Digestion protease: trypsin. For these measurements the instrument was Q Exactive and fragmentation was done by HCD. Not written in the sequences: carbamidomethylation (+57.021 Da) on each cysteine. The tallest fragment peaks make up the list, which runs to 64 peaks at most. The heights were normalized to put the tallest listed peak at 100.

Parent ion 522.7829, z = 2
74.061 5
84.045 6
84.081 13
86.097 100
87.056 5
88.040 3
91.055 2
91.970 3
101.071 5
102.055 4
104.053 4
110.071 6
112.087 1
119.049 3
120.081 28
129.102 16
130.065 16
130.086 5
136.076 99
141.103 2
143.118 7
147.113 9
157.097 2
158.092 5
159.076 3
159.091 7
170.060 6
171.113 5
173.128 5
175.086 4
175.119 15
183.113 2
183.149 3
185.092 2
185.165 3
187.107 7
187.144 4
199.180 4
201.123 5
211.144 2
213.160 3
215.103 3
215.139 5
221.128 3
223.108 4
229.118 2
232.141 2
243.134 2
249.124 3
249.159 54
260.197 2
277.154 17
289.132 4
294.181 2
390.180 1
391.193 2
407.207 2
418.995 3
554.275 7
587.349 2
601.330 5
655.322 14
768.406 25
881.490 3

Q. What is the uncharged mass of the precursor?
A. First m/z − 1.00728, then × 2: 1043.551 Da.

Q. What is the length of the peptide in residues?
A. Residues: 8.

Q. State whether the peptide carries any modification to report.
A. None.

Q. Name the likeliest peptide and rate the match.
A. YLLTFTMR, 99%

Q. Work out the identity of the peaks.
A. y1 (175.119); y3 (407.207); y4 (554.275); y5 (655.322); y6 (768.406); y7 (881.490); b2 (277.154); y1-NH3 (158.092); y2-NH3 (289.132); y3-NH3 (390.180); a2 (249.159); int. LT-CO (187.144); int. LT (215.139); int. TF-CO (221.128); int. TF (249.124); Imm-T (74.061); Imm-L/I (86.097); Imm-M (104.053); Imm-R-NH3 (112.087); Imm-F (120.081); Imm-Y (136.076)

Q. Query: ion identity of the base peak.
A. The ion observed at m/z 86.097 is Imm-L/I. It represents the immonium ion of leucine or isoleucine.

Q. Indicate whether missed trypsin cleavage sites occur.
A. No missed sites.